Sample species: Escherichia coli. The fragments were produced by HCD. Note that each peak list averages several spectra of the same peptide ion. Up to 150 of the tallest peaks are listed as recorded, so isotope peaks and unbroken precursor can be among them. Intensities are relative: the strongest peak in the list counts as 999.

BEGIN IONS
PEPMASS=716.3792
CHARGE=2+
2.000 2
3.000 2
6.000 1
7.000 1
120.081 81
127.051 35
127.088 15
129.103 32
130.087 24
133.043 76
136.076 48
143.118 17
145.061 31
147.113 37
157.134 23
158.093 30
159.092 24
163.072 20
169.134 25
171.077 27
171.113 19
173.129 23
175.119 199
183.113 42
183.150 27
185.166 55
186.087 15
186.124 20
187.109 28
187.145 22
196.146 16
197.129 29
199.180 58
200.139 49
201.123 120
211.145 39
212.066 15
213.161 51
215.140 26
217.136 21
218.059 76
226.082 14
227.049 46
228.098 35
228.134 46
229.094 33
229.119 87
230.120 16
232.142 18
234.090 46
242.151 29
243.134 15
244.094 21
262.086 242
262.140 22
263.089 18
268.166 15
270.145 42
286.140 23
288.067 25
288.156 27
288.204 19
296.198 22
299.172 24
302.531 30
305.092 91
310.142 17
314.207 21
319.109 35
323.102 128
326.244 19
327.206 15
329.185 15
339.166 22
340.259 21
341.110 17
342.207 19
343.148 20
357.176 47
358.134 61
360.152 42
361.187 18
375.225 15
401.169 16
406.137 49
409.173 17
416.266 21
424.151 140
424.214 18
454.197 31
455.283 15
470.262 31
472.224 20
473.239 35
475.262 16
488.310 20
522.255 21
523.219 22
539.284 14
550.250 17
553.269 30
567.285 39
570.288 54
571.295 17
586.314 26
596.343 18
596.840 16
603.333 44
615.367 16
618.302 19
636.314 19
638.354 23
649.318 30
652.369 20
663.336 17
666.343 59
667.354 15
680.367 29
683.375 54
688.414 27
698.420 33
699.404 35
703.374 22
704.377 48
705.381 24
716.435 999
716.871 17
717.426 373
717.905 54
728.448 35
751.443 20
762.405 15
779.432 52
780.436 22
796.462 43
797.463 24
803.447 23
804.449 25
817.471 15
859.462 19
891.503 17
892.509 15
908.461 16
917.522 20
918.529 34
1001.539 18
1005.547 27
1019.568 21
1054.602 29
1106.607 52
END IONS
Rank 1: VLNNEIILVTC(+57.02)GS [0.99]
Modifications: carbamidomethylation on C11
Molecular formula: C61H106N16O21S
Calculated monoisotopic mass: 1430.7439 Da
Share of listed intensity explained: 21%
Bond coverage: 9 of 12
Protein: Elongation factor G (fusA, P0A6M8)
Protein's organism: Escherichia coli
Interpreted peaks: [(133.043, "immonium C(cam)"), (145.061, "y2-H2O"), (163.072, "y2"), (185.166, "a2"), (213.161, "b2"), (296.198, "LVT-H2O internal"), (305.092, "y3-H2O"), (314.207, "LVT internal"), (319.109, "TC(+57.02)G internal"), (323.102, "y3"), (326.244, "ILV internal"), (327.206, "b3"), (339.166, "NEI-H2O internal"), (340.259, "IIL internal"), (357.176, "NEI internal"), (358.134, "NNE internal"), (406.137, "y4-H2O"), (424.151, "y4"), (470.262, "NEII internal"), (523.219, "y5"), (570.288, "b5"), (571.295, "b5 M+1"), (666.343, "b6-NH3"), (667.354, "b6-NH3 M+1"), (683.375, "b6"), (779.432, "b7-NH3"), (780.436, "b7-NH3 M+1"), (796.462, "b7"), (797.463, "b7 M+1")]